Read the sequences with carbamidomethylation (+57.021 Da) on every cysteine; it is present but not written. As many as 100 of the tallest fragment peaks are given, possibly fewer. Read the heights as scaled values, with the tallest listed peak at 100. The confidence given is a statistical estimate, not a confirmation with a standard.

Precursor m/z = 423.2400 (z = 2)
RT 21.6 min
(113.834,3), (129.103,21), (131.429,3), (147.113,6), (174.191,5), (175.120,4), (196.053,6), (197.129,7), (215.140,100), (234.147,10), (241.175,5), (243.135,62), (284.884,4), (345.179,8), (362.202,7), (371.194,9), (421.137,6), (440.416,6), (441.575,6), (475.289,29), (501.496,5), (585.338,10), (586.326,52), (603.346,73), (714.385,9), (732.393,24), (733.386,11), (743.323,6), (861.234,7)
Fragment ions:
147.113  y1+
234.147  y2+
362.202  y3+
475.289  y4+
603.346  y5+
732.393  y6+
243.135  b2+
371.194  b3+
129.103  y1-H2O+
345.179  y3-NH3+
585.338  y5-H2O+
586.326  y5-NH3+
714.385  y6-H2O+
215.140  a2+
Rank 1: LEQIQSK [confident, 99%]
Modifications: none
Monoisotopic mass: 844.4654 Da
Cleavages seen: 6 of 6
Organism: Homo sapiens
Neutral mass: 844.465 Da

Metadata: Sampled organism(s): Homo sapiens. enzyme=trypsin. These are HCD spectra.